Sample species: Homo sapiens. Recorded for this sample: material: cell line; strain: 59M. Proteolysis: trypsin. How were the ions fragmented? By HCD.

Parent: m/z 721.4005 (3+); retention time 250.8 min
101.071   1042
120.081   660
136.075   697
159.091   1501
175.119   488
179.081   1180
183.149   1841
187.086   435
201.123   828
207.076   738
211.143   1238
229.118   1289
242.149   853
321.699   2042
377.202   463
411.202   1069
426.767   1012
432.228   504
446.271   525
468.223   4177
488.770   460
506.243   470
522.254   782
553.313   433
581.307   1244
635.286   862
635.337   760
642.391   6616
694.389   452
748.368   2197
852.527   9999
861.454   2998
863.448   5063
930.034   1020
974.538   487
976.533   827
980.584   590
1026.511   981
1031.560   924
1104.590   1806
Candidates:
#1 (carb)-YPPPTELLDLQPLPVSALR (confidence 90%)
Monoisotopic mass: 2161.1783 Da
Explained intensity: 54%
Backbone bonds with an ion: 7 of 18
Protein: U5 small nuclear ribonucleoprotein 200 kDa helicase (SNRNP200, O75643)
Protein's organism: Homo sapiens
Neutral mass: 2161.180 Da
Order not shown by the fragments: P3-L10, P12-L13, P14-V15, S16-L18
Peak assignments: [(852.527, "y8"), (642.391, "y6"), (321.699, "y6++"), (183.149, "int PL-CO"), (229.118, "int LD"), (211.143, "int PL"), (179.081, "a1"), (101.071, "immonium Q"), (930.034, "y17++"), (426.767, "y8++"), (242.149, "int LQ"), (201.123, "int LD-CO"), (522.254, "int PPPTE"), (635.337, "int PPPTEL"), (207.076, "b1"), (136.075, "immonium Y"), (980.584, "y9"), (446.271, "y4"), (175.119, "y1")]